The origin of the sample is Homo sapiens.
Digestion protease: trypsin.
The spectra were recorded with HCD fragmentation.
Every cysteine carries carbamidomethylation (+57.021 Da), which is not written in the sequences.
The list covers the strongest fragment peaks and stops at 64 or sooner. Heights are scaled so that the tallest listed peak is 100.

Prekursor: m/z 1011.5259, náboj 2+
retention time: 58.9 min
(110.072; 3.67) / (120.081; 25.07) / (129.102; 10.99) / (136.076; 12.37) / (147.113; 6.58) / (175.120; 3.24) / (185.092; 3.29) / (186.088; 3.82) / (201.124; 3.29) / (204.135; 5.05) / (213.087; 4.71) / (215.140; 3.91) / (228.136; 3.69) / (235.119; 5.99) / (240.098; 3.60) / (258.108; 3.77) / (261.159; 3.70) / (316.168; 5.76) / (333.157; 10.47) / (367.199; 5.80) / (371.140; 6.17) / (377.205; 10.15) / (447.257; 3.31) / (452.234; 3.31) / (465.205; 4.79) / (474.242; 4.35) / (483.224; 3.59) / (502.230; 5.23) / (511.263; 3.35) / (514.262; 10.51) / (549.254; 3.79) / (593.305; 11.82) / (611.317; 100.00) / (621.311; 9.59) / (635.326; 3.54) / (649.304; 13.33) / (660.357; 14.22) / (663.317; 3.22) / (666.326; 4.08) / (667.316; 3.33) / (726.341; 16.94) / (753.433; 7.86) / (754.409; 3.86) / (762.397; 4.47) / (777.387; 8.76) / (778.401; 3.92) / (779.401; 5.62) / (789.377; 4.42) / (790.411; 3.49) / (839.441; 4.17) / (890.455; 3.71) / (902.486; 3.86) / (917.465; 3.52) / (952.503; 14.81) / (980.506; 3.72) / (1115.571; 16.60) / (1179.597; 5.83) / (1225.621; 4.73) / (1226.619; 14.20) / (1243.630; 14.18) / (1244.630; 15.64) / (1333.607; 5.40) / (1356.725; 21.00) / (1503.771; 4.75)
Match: VSFANFIQYLLDPHTEK (confidence 0.99)
Modified residues: none
Intensity explained: 72%
Bonds covered: 11 of 16
Organism: Homo sapiens
Stretches of unproven order: V1-N5, T15-E16
Ions assigned:
110.072,H immonium
120.081,F immonium
129.102,y1-H2O
136.076,Y immonium
147.113,y1
185.092,int(DP-CO)
186.088,int(AN)
213.087,int(DP)
235.119,int(PH)
261.159,int(FI)
316.168,b3-H2O
333.157,int(FAN)
377.205,y3
502.230,b5-NH3
514.262,y4
593.305,y5-H2O
611.317,y5
649.304,b6-NH3
666.326,b6
726.341,y6
762.397,b7-NH3
779.401,b7
839.441,y7
890.455,b8-NH3
952.503,y8
1115.571,y9
1225.621,y10-H2O
1226.619,y10-NH3
1243.630,y10
1244.630,y10 isotope
1356.725,y11
1503.771,y12